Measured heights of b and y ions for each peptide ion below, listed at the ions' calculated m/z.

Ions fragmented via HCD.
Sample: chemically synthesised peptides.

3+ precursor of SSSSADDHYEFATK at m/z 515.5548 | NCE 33
[
685.797  100 <y12++>
642.281  68 <y11++>
175.071  63 <b2>
598.765  54 <y10++>
147.113  52 <y1>
248.160  39 <y2>
758.372  33 <y6>
563.246  32 <y9++>
729.313  26 <y13++>
505.733  24 <y8++>
595.309  20 <y5>
466.266  19 <y4>
448.219  16 <y7++>
319.198  15 <y3>
895.431  11 <y7>
1125.485  9 <y9>
1010.458  9 <y8>
1196.522  6 <y10>
]

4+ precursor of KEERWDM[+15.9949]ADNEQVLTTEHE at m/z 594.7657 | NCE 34
[
148.060  100 <y1>
285.119  33 <y2>
616.257  24 <y5>
646.272  21 <b10++>
729.341  19 <y6>
258.145  12 <b2>
710.794  12 <b11++>
828.410  10 <y7>
515.210  10 <y4>
589.251  10 <b9++>
774.823  9 <b12++>
531.737  7 <b8++>
414.162  6 <y3>
496.219  5 <b7++>
258.108  5 <y4++>
844.395  4 <b6>
474.198  3 <b11+++>
543.289  2 <b4>
414.709  2 <y7++>
387.187  2 <b3>
]

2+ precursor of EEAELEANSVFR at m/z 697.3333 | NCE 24
[
822.410  100 <y7>
693.368  83 <y6>
935.495  61 <y8>
622.331  35 <y5>
259.092  34 <b2>
1135.574  26 <y10>
459.172  26 <b4>
322.187  23 <y2>
1064.537  21 <y9>
330.130  20 <b3>
508.288  19 <y4>
572.256  15 <b5>
175.119  10 <y1>
468.251  9 <y8++>
568.291  9 <y10++>
701.299  9 <b6>
421.256  9 <y3>
772.336  4 <b7>
532.772  4 <y9++>
886.379  1 <b8>
632.812  1 <y11++>
973.411  1 <b9>
1072.479  1 <b10>
1219.548  1 <b11>
411.709  1 <y7++>
1264.617  1 <y11>
347.188  1 <y6++>
]

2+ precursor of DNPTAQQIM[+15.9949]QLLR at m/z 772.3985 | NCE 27
[
657.864  100 <y11++>
1045.582  27 <y8>
917.524  21 <y7>
1116.619  17 <y9>
676.381  17 <y5>
789.465  15 <y6>
175.119  11 <y1>
230.077  11 <b2>
288.203  9 <y2>
529.346  7 <y4>
1217.667  6 <y10>
428.178  6 <b4>
401.287  5 <y3>
1314.720  4 <y11>
755.332  4 <b7>
499.215  3 <b5>
627.273  3 <b6>
868.416  3 <b8>
327.130  2 <b3>
558.813  2 <y9++>
523.295  1 <y8++>
714.885  1 <y12++>
1256.594  1 <b11>
1369.678  1 <b12>
609.337  1 <y10++>
1015.451  1 <b9>
1143.510  1 <b10>
459.266  1 <y7++>
]

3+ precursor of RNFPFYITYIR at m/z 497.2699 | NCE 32
[
552.314  100 <y4>
662.341  80 <b5>
418.220  61 <b3>
665.398  52 <y5>
825.404  43 <b6>
828.461  27 <y6>
451.266  26 <y3>
175.119  13 <y1>
258.140  9 <b4++>
288.203  9 <y2>
271.151  4 <b2>
975.530  3 <y7>
938.488  3 <b7>
515.273  2 <b4>
276.661  2 <y4++>
331.674  1 <b5++>
333.203  1 <y5++>
520.272  1 <b8++>
209.614  1 <b3++>
226.137  1 <y3++>
413.206  1 <b6++>
1039.536  1 <b8>
]

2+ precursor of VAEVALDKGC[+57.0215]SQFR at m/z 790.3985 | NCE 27
[
1181.573  100 <y10>
754.330  97 <y6>
997.452  89 <y8>
300.155  88 <b3>
1110.536  81 <y9>
882.425  75 <y7>
640.824  71 <y11++>
705.346  65 <y12++>
591.290  57 <y10++>
740.864  39 <y13++>
470.261  33 <b5>
171.113  32 <b2>
399.224  31 <b4>
698.372  26 <b7>
583.345  22 <b6>
555.772  18 <y9++>
1280.642  18 <y11>
175.119  17 <y1>
697.309  14 <y5>
537.278  11 <y4>
1409.684  7 <y12>
322.187  7 <y2>
441.716  7 <y7++>
1405.678  7 <b13>
1043.519  6 <b10>
]

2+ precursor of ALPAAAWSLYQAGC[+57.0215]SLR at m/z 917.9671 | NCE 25
[
825.906  100 <y15++>
1154.562  32 <y10>
1340.642  25 <y11>
954.446  23 <y8>
495.293  15 <b6>
1411.679  15 <y12>
1067.530  14 <y9>
791.383  13 <y7>
663.324  13 <y6>
592.287  12 <y5>
681.372  11 <b7>
424.255  9 <b5>
1482.716  6 <y13>
768.404  5 <b8>
881.488  4 <b9>
1044.551  4 <b10>
353.218  3 <b4>
535.266  3 <y4>
1243.647  3 <b12>
1172.610  3 <b11>
375.235  3 <y3>
175.119  2 <y1>
282.181  2 <b3>
882.448  2 <y16++>
1650.806  2 <y15>
1553.753  1 <y14>
288.203  1 <y2>
185.128  1 <b2>
1300.668  1 <b13>
1460.699  1 <b14>
741.862  1 <y13++>
]

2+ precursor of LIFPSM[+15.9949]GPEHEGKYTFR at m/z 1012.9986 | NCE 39
[
771.415  100 <y6>
175.119  87 <y1>
1037.516  85 <y8>
1320.633  61 <y11>
227.175  57 <b2>
900.457  49 <y7>
1263.612  48 <y10>
660.820  45 <y11++>
519.262  28 <y8++>
1166.559  25 <y9>
322.187  22 <y2>
632.309  18 <y10++>
]

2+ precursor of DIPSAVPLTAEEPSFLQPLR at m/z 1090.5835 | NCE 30
[
1597.858  100 <y14>
583.309  56 <b6>
957.552  26 <y8>
484.240  26 <b5>
799.433  17 <y14++>
1286.674  13 <y11>
385.256  10 <y3>
1086.594  8 <y9>
1387.722  7 <y12>
1215.637  7 <y10>
976.528  5 <y18++>
1696.927  5 <y15>
326.171  4 <b3>
413.203  4 <b4>
1500.806  3 <y13>
175.119  3 <y1>
860.499  3 <y7>
]